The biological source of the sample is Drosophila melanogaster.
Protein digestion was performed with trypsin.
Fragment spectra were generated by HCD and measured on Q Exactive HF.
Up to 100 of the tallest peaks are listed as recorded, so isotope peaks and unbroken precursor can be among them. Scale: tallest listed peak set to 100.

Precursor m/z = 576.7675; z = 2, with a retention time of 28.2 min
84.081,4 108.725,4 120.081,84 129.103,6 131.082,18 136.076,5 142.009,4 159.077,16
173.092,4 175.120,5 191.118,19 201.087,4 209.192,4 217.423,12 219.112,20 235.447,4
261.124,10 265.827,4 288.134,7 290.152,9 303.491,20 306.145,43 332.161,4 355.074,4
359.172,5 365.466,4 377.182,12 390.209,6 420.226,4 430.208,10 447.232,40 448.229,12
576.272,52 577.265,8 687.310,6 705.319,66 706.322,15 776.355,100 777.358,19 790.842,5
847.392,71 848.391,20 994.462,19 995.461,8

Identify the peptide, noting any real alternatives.
SAFAAEEGGASR
P(correct): 99%
Could also be: nothing close

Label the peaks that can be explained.
120.081 imm. F, 131.082 a2, 159.077 b2, 173.092 internal-AE-CO, 175.120 y1, 191.118 internal-AF-CO, 201.087 internal-AE, 219.112 internal-AF, 288.134 b3-H2O, 290.152 internal-AFA, 306.145 b3, 359.172 b4-H2O, 377.182 b4, 390.209 y4, 430.208 b5-H2O, 447.232 y5, 687.310 y7-H2O, 705.319 y7, 706.322 y7 13C, 776.355 y8, 777.358 y8 13C, 847.392 y9, 848.391 y9 13C, 994.462 y10, 995.461 y10 13C

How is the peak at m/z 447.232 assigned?
Ion: y5. m/z: 447.232. Corresponds to the last 5 residues (GGASR), charge 1+.

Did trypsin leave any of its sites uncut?
No, none.

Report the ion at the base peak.
Assignment for m/z 776.355: y8, i.e. the last 8 residues (AEEGGASR), charge 1+.

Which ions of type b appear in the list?
b2, b3 and b4.